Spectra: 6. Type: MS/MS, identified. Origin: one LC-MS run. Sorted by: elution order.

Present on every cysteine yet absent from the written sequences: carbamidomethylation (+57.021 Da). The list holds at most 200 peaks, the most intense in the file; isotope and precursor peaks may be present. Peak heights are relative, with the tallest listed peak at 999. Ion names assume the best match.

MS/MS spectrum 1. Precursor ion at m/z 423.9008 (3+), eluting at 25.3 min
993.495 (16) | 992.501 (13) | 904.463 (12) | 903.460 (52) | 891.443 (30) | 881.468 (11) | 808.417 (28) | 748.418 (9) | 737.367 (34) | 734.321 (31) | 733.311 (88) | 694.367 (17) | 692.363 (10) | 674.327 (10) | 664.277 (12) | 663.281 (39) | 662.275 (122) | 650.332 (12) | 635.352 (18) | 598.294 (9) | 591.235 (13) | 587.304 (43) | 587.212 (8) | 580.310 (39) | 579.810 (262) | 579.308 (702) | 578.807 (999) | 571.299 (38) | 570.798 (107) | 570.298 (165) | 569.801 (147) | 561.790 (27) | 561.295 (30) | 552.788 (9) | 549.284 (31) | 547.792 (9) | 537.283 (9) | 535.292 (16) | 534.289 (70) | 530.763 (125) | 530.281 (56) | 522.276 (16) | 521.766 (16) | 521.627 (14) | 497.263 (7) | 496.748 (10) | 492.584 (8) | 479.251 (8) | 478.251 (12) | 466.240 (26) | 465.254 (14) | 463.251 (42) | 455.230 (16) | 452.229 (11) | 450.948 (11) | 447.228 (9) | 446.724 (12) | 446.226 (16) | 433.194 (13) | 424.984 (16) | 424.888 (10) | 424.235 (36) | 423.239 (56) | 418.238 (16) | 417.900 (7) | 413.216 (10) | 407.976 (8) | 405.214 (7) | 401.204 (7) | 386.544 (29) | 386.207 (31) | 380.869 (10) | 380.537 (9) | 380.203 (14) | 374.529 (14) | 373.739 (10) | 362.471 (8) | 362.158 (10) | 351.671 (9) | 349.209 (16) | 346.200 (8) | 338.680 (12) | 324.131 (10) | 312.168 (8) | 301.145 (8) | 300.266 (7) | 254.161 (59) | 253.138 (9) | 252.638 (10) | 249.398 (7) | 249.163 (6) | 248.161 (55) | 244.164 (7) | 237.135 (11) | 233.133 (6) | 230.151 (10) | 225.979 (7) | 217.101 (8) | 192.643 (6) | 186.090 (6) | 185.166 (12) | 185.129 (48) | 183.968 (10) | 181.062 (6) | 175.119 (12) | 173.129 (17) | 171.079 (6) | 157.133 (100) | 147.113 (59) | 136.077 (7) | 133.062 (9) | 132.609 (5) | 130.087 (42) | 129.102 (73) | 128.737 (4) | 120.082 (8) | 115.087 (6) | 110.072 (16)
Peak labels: 129.102 is y1-H2O, 130.087 is y1-NH3, 147.113 is y1, 175.119 is b3-H2O²⁺, 230.151 is y2-H2O, 248.161 is y2, 249.163 is y2 M+1, 254.161 is int(PR), 349.209 is y3, 386.207 is y11³⁺, 386.544 is y11³⁺ M+1, 417.900 is p-H2O³⁺, 446.226 is y4-NH3, 447.228 is y4-NH3 M+1, 452.229 is y9²⁺, 463.251 is y4, 465.254 is int(PRPN), 521.766 is y10-NH3²⁺, 522.276 is int(PRPNG), 530.281 is y10²⁺, 534.289 is y5, 535.292 is y5 M+1, 569.801 is y11-H2O²⁺, 570.298 is y11-NH3²⁺, 570.798 is y11-NH3²⁺ M+1, 571.299 is y11-NH3²⁺ M+2, 578.807 is y11²⁺, 579.308 is y11²⁺ M+1, 579.810 is y11²⁺ M+2, 580.310 is y11²⁺ M+3, 635.352 is p²⁺, 692.363 is y7, 903.460 is y9, 904.463 is y9 M+1
Peptide: LPRPNGTANTTK
Certainty: confident
Runners-up: none in contention
Elemental formula: C53H92N18O18
Monoisotopic mass: 1268.6837 Da
Matched intensity: 67%
Cleavages seen: 9 of 11
Organism: Homo sapiens
Precursor neutral mass: 1268.681 Da

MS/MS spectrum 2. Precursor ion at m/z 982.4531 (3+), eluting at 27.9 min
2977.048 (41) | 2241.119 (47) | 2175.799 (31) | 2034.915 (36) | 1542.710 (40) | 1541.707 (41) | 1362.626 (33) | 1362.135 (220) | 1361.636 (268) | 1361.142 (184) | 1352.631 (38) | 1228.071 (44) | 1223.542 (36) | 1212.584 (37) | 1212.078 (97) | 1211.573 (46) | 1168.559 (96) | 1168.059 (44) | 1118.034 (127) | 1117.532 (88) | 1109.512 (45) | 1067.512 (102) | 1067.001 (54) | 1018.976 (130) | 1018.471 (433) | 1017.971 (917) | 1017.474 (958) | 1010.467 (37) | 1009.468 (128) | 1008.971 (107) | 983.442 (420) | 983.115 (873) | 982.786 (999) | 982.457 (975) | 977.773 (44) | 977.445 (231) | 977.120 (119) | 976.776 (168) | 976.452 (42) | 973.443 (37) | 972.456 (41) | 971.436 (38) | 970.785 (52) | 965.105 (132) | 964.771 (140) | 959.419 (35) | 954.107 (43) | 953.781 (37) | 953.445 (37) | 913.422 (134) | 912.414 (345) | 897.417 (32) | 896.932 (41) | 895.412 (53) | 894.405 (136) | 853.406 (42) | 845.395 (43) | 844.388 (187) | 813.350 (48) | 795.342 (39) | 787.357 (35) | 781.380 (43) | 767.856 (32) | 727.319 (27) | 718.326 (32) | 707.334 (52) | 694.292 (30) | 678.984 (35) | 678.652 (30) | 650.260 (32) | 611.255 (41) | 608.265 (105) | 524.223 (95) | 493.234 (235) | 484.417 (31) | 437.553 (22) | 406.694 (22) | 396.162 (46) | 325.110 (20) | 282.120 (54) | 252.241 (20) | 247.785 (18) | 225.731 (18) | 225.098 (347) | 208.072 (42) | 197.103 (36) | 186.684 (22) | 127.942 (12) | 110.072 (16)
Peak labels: 110.072 is Imm-H, 197.103 is a2, 225.098 is b2, 282.120 is b3, 396.162 is b4, 493.234 is y5, 524.223 is b5, 608.265 is y6, 611.255 is b6, 694.292 is b7-H2O, 707.334 is y7, 781.380 is y14²⁺, 795.342 is b8-H2O, 813.350 is b8, 844.388 is y8, 845.395 is y8 M+1, 853.406 is y16²⁺, 894.405 is b9-H2O, 895.412 is b9-H2O M+1, 896.932 is y17²⁺, 912.414 is b9, 913.422 is b9 M+1, 953.445 is y28³⁺, 953.781 is y28³⁺ M+1, 954.107 is y28³⁺ M+2, 972.456 is y9, 976.452 is p-H2O³⁺, 976.776 is p-NH3³⁺, 982.457 is p³⁺, 982.786 is p³⁺ M+1, 983.115 is p³⁺ M+2, 983.442 is p³⁺ M+3, 1008.971 is y20-NH3²⁺, 1009.468 is y20-NH3²⁺ M+1, 1017.474 is y20²⁺, 1017.971 is y20²⁺ M+1, 1018.471 is y20²⁺ M+2, 1018.976 is y20²⁺ M+3, 1067.001 is y21²⁺, 1067.512 is y21²⁺ M+1, 1109.512 is y10, 1117.532 is y22²⁺, 1118.034 is y22²⁺ M+1, 1168.059 is y23²⁺, 1168.559 is y23²⁺ M+1, 1211.573 is y24²⁺, 1212.078 is y24²⁺ M+1, 1212.584 is y24²⁺ M+2, 1223.542 is y11, 1352.631 is y27-NH3²⁺, 1361.142 is y27²⁺, 1361.636 is y27²⁺ M+1, 1362.135 is y27²⁺ M+2, 1362.626 is y27²⁺ M+3
Peptide: SHGNQSTTVPGSSSGPLQNHQHVDSSSGR
Certainty: confident
Runners-up: none in contention
Elemental formula: C117H185N43O47
Monoisotopic mass: 2944.3408 Da
Matched intensity: 86%
Cleavages seen: 19 of 28
Organism: Homo sapiens
Precursor neutral mass: 2944.337 Da

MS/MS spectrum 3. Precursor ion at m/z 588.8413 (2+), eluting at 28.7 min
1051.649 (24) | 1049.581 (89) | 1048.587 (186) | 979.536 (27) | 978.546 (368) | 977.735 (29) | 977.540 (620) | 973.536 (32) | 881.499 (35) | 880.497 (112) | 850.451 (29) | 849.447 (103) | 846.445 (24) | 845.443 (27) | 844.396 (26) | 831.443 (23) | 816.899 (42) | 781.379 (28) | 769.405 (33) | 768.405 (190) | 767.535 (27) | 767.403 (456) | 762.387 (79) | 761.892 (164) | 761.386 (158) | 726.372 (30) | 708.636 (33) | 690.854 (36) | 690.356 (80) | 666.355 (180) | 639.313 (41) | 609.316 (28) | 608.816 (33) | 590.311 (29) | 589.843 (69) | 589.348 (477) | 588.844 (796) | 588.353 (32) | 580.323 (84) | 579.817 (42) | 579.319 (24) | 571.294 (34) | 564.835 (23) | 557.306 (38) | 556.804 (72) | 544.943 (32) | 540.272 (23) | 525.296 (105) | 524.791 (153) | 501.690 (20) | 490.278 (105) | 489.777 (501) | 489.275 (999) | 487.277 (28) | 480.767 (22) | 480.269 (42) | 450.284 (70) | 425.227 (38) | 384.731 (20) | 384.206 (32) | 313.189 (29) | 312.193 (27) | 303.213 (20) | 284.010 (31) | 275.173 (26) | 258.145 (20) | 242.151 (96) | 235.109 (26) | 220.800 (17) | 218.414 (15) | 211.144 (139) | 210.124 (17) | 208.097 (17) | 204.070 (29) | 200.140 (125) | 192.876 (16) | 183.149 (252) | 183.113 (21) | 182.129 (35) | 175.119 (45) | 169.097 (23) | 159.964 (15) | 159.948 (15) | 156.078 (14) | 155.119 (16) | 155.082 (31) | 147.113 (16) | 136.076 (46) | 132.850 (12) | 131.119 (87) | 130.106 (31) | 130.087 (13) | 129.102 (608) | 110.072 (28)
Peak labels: 129.102 is y1-H2O, 130.087 is y1-NH3, 130.106 is y1-H2O M+1, 147.113 is y1, 169.097 is int(AP), 182.129 is b2-H2O, 183.113 is b2-NH3, 183.149 is int(PI-CO), 200.140 is b2, 211.144 is int(PI), 303.213 is y2, 312.193 is int(PIT), 384.206 is y6²⁺, 450.284 is y3, 480.269 is y8-H2O²⁺, 480.767 is y8-H2O²⁺ M+1, 489.275 is y8²⁺, 489.777 is y8²⁺ M+1, 490.278 is y8²⁺ M+2, 524.791 is y9²⁺, 525.296 is y9²⁺ M+1, 579.319 is y4, 580.323 is p-NH3²⁺, 588.844 is p²⁺, 589.348 is p²⁺ M+1, 666.355 is y5, 767.403 is y6, 768.405 is y6 M+1, 769.405 is y6 M+2, 880.497 is y7, 881.499 is y7 M+1, 977.540 is y8, 978.546 is y8 M+1, 1048.587 is y9
Peptide: KAPITSEFRK
Certainty: confident
Runners-up: none in contention
Elemental formula: C53H89N15O15
Monoisotopic mass: 1175.6663 Da
Matched intensity: 75%
Cleavages seen: 9 of 9
Organism: Homo sapiens
Precursor neutral mass: 1175.668 Da

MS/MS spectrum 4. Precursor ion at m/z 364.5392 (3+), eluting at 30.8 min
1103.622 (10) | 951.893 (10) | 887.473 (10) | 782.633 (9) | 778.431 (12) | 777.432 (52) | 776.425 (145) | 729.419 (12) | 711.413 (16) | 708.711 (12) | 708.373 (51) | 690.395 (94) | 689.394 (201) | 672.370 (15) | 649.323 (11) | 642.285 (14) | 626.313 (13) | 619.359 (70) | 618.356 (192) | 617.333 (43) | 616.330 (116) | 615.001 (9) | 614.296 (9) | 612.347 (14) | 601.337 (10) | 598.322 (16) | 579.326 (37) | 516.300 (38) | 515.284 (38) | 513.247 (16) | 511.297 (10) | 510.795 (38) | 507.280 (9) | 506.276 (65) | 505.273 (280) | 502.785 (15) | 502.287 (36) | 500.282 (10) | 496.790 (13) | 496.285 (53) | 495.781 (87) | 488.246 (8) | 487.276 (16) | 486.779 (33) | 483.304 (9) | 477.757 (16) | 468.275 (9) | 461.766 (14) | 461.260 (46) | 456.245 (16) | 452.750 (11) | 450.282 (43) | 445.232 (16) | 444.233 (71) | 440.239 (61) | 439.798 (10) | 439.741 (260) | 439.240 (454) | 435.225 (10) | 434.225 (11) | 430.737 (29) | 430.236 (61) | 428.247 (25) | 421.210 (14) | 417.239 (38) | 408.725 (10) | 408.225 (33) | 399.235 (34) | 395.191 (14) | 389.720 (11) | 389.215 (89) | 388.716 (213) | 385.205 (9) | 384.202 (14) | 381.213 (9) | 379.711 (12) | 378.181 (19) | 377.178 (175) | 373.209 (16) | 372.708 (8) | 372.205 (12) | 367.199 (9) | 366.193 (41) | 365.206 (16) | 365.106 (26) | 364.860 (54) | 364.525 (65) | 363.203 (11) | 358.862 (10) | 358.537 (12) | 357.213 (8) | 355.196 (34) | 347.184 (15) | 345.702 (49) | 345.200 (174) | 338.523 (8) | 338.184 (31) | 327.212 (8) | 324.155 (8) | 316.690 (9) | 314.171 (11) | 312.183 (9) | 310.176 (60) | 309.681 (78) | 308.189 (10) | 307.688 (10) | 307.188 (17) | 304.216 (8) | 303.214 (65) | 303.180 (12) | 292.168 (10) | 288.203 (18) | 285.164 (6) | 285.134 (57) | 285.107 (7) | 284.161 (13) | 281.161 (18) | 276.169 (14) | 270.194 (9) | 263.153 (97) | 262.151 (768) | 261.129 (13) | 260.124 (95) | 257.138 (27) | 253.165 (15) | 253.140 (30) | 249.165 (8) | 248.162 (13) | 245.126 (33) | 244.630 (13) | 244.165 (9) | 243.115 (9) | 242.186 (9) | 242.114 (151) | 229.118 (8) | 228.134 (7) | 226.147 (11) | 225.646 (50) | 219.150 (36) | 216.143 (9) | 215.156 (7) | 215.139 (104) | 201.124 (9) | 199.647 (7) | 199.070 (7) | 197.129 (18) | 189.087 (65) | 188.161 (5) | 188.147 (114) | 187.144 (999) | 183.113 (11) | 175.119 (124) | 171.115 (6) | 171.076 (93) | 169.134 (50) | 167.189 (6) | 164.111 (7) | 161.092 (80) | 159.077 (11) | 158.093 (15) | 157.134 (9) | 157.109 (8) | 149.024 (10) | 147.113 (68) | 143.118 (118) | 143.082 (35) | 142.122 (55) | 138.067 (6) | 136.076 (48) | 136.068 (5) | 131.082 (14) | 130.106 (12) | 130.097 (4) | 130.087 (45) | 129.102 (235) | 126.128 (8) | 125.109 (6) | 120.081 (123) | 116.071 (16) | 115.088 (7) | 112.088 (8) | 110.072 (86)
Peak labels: 112.088 is Imm-R-NH3, 131.082 is int(SA-CO), 157.109 is y1-H2O, 158.093 is y1-NH3, 159.077 is int(SA), 161.092 is int(TS-CO), 171.076 is int(TS-H2O), 175.119 is y1, 187.144 is a2, 188.147 is a2 M+1, 189.087 is int(TS), 197.129 is b2-H2O, 215.139 is b2, 216.143 is b2 M+1, 242.114 is int(TSA-H2O), 242.186 is int(LK), 243.115 is int(TSA-H2O) M+1, 244.630 is y4-NH3²⁺, 245.126 is y2-NH3, 253.140 is y4²⁺, 260.124 is int(TSA), 261.129 is int(TSA) M+1, 262.151 is y2, 263.153 is y2 M+1, 309.681 is y5²⁺, 345.200 is y6²⁺, 345.702 is y6²⁺ M+1, 357.213 is int(LKD), 358.537 is p-H2O³⁺, 358.862 is p-NH3³⁺, 373.209 is int(LTSA), 377.178 is y3, 378.181 is y3 M+1, 379.711 is y7-H2O²⁺, 388.716 is y7²⁺, 389.215 is y7²⁺ M+1, 389.720 is y7²⁺ M+2, 428.247 is int(ALKD), 430.236 is y8-H2O²⁺, 430.737 is y8-H2O²⁺ M+1, 439.240 is y8²⁺, 439.741 is y8²⁺ M+1, 440.239 is y8²⁺ M+2, 456.245 is b5-H2O, 486.779 is y9-H2O²⁺, 487.276 is y9-H2O²⁺ M+1, 488.246 is y4-NH3, 495.781 is y9²⁺, 496.285 is y9²⁺ M+1, 496.790 is y9²⁺ M+2, 505.273 is y4, 506.276 is y4 M+1, 507.280 is y4 M+2, 618.356 is y5, 619.359 is y5 M+1, 672.370 is y6-NH3, 689.394 is y6, 690.395 is y6 M+1, 776.425 is y7, 777.432 is y7 M+1, 778.431 is y7 M+2
Peptide: TLTSALKDSR
Certainty: confident
Runners-up: none in contention
Elemental formula: C45H82N14O17
Monoisotopic mass: 1090.5982 Da
Matched intensity: 67%
Cleavages seen: 9 of 9
Precursor neutral mass: 1090.596 Da

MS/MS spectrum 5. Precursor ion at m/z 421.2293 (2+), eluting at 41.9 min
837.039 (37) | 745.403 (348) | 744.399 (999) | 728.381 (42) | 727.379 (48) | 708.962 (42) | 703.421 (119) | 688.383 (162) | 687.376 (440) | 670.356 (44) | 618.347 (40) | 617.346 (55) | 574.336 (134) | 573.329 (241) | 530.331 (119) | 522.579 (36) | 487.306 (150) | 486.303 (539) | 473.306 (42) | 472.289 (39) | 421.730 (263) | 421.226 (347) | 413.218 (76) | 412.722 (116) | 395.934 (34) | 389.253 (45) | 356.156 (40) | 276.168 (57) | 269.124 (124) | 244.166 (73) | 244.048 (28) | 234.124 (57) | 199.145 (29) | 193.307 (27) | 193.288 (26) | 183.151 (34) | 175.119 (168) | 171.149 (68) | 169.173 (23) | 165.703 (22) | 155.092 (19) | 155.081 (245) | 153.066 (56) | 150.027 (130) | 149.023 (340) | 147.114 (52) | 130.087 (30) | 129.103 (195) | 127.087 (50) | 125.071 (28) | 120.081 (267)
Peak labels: 127.087 is a2, 155.081 is b2, 175.119 is y1, 269.124 is b3, 276.168 is y2, 356.156 is b4, 389.253 is y3, 412.722 is p-NH3²⁺, 486.303 is y4, 487.306 is y4 M+1, 573.329 is y5, 574.336 is y5 M+1, 670.356 is y6-NH3, 687.376 is y6, 688.383 is y6 M+1, 727.379 is y7-NH3, 728.381 is y7-NH3 M+1, 744.399 is y7, 745.403 is y7 M+1
Peptide: PGNSPITR
Certainty: confident
Runners-up: none in contention
Elemental formula: C35H60N12O12
Monoisotopic mass: 840.4454 Da
Matched intensity: 59%
Cleavages seen: 7 of 7
Organism: Homo sapiens
Precursor neutral mass: 840.444 Da

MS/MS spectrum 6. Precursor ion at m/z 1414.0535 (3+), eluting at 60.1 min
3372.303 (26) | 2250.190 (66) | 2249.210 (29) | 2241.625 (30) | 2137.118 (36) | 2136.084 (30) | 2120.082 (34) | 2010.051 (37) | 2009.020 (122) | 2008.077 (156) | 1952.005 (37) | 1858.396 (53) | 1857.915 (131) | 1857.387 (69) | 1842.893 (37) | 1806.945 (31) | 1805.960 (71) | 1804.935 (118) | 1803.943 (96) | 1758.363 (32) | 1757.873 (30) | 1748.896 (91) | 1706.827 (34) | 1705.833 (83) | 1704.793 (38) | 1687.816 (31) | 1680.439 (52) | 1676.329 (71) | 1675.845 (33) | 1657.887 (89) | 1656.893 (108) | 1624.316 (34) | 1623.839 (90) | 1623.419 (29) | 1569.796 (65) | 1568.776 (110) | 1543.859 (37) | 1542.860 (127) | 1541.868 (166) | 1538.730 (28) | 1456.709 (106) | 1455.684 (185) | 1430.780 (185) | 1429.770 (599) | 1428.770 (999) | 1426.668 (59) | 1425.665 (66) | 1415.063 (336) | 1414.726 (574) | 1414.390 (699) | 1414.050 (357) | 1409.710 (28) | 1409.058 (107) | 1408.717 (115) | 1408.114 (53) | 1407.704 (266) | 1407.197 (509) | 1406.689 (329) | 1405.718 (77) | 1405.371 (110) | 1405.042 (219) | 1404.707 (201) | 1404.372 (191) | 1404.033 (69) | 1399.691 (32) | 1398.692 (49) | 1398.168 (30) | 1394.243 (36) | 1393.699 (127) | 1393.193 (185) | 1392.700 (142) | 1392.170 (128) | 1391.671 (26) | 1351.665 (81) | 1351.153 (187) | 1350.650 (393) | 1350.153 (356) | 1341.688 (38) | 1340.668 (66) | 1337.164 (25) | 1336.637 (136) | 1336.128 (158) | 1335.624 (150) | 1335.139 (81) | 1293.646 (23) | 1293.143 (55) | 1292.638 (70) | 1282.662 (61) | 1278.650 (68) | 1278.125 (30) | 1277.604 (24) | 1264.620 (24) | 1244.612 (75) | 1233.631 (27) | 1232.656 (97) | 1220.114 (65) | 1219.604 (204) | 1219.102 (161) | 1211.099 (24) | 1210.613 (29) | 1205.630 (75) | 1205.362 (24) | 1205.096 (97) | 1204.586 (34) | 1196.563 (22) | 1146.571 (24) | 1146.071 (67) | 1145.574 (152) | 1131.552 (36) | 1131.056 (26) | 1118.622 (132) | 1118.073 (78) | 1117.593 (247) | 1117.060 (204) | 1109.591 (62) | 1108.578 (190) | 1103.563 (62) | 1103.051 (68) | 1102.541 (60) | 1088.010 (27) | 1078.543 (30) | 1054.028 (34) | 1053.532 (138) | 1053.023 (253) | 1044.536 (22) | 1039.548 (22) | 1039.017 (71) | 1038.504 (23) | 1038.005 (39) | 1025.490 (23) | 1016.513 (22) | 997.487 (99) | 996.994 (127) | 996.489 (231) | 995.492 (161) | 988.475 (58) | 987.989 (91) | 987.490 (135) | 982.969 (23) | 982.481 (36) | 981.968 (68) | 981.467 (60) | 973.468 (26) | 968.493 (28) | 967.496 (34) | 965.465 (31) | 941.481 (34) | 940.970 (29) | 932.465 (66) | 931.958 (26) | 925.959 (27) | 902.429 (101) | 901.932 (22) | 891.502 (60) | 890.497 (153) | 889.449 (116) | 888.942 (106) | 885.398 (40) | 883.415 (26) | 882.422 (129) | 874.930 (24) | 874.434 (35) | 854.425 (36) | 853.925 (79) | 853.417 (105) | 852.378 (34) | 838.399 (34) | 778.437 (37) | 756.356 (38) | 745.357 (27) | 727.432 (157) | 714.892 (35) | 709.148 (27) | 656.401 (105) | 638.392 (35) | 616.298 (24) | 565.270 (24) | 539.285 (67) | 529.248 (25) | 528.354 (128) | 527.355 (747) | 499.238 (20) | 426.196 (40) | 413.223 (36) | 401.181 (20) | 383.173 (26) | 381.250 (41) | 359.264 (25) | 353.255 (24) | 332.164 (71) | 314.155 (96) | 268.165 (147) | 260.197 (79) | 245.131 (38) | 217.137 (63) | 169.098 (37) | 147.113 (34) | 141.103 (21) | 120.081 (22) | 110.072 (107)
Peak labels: 110.072 is Imm-H, 120.081 is Imm-F, 141.103 is int(PA-CO), 147.113 is y1, 169.098 is int(PA), 217.137 is a2, 245.131 is b2, 260.197 is y2, 268.165 is int(PAV), 314.155 is b3-H2O, 332.164 is b3, 359.264 is y3, 381.250 is int(PAVL), 413.223 is b4-H2O, 426.196 is int(PVDN), 527.355 is y5, 528.354 is y5 M+1, 539.285 is int(PVDNL), 638.392 is y6-H2O, 656.401 is y6, 714.892 is y13²⁺, 727.432 is y7, 745.357 is b8, 853.417 is b16²⁺, 853.925 is b16²⁺ M+1, 854.425 is b16²⁺ M+2, 882.422 is b9, 888.942 is b17²⁺, 889.449 is b17²⁺ M+1, 890.497 is y8, 891.502 is y8 M+1, 932.465 is b18²⁺, 967.496 is y17-NH3²⁺, 987.490 is b19-H2O²⁺, 987.989 is b19-H2O²⁺ M+1, 995.492 is b10, 996.489 is b19²⁺, 996.994 is b19²⁺ M+1, 997.487 is b19²⁺ M+2, 1044.536 is b20-NH3²⁺, 1053.023 is b20²⁺, 1053.532 is b20²⁺ M+1, 1054.028 is b20²⁺ M+2, 1108.578 is b11, 1109.591 is b11 M+1, 1117.060 is b21²⁺, 1145.574 is b22²⁺, 1146.071 is b22²⁺ M+1, 1146.571 is b22²⁺ M+2, 1210.613 is b23-NH3²⁺, 1219.102 is b23²⁺, 1219.604 is b23²⁺ M+1, 1220.114 is b23²⁺ M+2, 1232.656 is y11, 1292.638 is b24²⁺, 1293.143 is b24²⁺ M+1, 1293.646 is b24²⁺ M+2, 1340.668 is b13, 1350.153 is b25²⁺, 1350.650 is b25²⁺ M+1, 1351.153 is b25²⁺ M+2, 1351.665 is b25²⁺ M+3, 1398.168 is b26-NH3²⁺, 1406.689 is b26²⁺, 1407.197 is b26²⁺ M+1, 1407.704 is b26²⁺ M+2, 1414.050 is p³⁺, 1414.390 is p³⁺ M+1, 1414.726 is p³⁺ M+2, 1415.063 is p³⁺ M+3, 1428.770 is y13, 1429.770 is y13 M+1, 1430.780 is y13 M+2, 1455.684 is b14, 1541.868 is y14, 1542.860 is y14 M+1, 1543.859 is y14 M+2, 1568.776 is b15, 1656.893 is y15, 1657.887 is y15 M+1, 1675.845 is b31²⁺, 1687.816 is b16-H2O, 1705.833 is b16, 1706.827 is b16 M+1, 1803.943 is y16, 1804.935 is y16 M+1, 1857.387 is b34²⁺, 2008.077 is y18, 2136.084 is y19, 2249.210 is y20
Peptide: MLSVAGADHIITMDLHASQIQGFFDIPVDNLYAEPAVLK
Certainty: confident
Runners-up: none in contention
Elemental formula: C192H299N47O57S2
Monoisotopic mass: 4239.1384 Da
Matched intensity: 67%
Cleavages seen: 28 of 38
Organism: Homo sapiens
Precursor neutral mass: 4239.139 Da

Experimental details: The specimen is from Homo sapiens. Spectra were acquired by HCD fragmentation.